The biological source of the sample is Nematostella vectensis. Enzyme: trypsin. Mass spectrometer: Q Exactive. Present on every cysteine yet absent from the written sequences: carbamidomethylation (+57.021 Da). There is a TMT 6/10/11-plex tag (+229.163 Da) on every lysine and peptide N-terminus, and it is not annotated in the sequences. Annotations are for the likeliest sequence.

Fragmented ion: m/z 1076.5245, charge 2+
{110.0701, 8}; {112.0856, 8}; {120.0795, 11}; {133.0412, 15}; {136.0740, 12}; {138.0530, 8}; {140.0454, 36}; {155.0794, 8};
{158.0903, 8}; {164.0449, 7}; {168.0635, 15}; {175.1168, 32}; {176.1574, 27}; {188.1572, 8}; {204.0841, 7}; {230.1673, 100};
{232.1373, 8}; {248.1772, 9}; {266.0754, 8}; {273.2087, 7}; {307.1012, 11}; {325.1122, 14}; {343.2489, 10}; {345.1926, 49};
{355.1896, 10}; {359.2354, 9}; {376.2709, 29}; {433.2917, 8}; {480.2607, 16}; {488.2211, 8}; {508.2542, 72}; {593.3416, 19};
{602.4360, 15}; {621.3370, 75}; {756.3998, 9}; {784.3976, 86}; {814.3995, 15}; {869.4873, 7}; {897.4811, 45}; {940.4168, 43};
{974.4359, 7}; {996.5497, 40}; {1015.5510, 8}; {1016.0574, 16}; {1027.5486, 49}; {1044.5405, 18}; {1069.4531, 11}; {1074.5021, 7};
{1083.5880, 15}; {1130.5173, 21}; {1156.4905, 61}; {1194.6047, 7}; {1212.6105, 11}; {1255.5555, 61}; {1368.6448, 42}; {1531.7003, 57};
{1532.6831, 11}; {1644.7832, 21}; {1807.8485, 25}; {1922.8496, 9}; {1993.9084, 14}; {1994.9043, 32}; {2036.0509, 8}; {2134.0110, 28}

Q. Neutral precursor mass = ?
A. A neutral mass of 2151.034 Da follows from (m/z − 1.00728) × 2.

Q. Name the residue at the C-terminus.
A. Arginine, written R.

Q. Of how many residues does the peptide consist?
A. Residue count: 17.

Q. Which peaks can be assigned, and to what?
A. [(175.1168, "y1"), (232.1373, "y2"), (940.4168, "y9"), (1069.4531, "y10"), (1156.4905, "y11"), (1255.5555, "y12"), (1368.6448, "y13"), (1531.7003, "y14"), (1644.7832, "y15"), (345.1926, "b1"), (508.2542, "b2"), (621.3370, "b3"), (784.3976, "b4"), (897.4811, "b5"), (996.5497, "b6"), (1083.5880, "b7"), (1212.6105, "b8"), (158.0903, "y1-NH3"), (1194.6047, "b8-H2O"), (480.2607, "a2"), (593.3416, "a3"), (756.3998, "a4"), (869.4873, "a5"), (112.0856, "immonium R-NH3"), (120.0795, "immonium F"), (133.0412, "immonium C(cam)"), (136.0740, "immonium Y"), (230.1673, "cleaved tag")]

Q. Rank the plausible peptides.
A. DYIYIVSEGGCFSSIGR
Reliability: almost certain
Runners-up: none

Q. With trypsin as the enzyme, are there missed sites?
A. None.

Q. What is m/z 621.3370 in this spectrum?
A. m/z 621.3370 is identified as b3, representing the first 3 residues (DYI), charge 1+.

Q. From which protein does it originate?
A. Metalloendopeptidase (NEMVEDRAFT_v1g140744, A7T0S0), residues 74 to 90.